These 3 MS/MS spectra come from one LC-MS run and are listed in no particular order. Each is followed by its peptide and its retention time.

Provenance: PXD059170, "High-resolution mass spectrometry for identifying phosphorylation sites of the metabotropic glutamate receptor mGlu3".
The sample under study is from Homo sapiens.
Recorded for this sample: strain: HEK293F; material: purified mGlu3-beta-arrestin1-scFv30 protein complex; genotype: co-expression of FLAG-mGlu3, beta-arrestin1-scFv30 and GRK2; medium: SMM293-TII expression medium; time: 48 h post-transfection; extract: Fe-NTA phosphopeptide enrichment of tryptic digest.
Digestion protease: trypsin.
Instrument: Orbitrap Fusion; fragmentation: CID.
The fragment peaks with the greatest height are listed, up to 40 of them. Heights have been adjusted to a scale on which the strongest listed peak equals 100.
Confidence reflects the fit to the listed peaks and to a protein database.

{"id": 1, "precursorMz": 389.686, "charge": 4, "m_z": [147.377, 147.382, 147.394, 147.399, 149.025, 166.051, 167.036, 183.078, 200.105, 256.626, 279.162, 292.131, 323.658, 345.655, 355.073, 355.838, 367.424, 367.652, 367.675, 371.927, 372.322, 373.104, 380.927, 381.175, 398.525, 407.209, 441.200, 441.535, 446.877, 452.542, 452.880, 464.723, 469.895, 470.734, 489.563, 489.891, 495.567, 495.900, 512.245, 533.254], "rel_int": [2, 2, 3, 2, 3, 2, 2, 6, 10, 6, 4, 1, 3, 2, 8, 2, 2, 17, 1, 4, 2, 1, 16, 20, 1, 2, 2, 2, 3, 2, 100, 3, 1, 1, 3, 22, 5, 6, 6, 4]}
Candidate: AQYQHDTSLPHCR - very strong
Identified fragments: 183.078 [b2-17], 200.105 [b2], 256.626 [y4^2], 292.131 [internal QY], 355.838 [y9^3], 371.927 [y12^4], 398.525 [y10^3], 407.209 [y7^2], 452.880 [y11^3], 464.723 [y8^2], 495.567 [y12^3], 495.900 [y12^3 M+1], 512.245 [y4], 533.254 [y9^2]
Recorded at 33.3 min

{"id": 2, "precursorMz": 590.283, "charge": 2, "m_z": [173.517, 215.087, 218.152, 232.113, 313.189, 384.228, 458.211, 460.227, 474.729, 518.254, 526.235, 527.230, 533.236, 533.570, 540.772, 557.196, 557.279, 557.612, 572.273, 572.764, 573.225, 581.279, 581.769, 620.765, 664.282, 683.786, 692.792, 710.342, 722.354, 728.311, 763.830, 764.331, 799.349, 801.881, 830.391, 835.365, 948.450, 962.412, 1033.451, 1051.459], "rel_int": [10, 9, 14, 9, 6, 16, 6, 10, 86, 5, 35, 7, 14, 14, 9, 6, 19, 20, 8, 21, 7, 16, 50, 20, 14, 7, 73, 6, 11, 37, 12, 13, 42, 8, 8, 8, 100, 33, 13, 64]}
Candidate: KCPENFNEAK - very strong
Identified fragments: 215.087 [b2-17], 218.152 [y2], 232.113 [b2], 458.211 [b4], 474.729 [y8^2], 526.235 [y9^2], 581.279 [precursor-18^2], 581.769 [precursor-17^2], 722.354 [y6], 948.450 [y8], 962.412 [b8], 1033.451 [b9], 1051.459 [y9]
Recorded at 16.5 min

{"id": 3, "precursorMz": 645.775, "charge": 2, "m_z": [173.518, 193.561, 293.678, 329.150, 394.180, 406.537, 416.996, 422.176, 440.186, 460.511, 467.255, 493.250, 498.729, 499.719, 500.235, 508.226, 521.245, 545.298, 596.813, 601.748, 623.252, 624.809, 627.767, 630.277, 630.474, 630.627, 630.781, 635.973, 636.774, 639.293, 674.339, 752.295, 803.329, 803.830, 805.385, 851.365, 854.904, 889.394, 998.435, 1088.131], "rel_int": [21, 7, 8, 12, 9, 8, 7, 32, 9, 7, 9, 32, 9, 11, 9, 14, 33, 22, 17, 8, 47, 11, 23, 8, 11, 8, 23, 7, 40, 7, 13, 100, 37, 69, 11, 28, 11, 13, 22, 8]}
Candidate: EYFVEDTECR - very strong
Identified fragments: 422.176 [b3-18], 440.186 [b3], 499.719 [y8^2], 508.226 [y4], 521.245 [b4-18], 623.252 [y5], 636.774 [precursor-18^2], 752.295 [y6], 851.365 [y7], 998.435 [y8]
Recorded at 47.2 min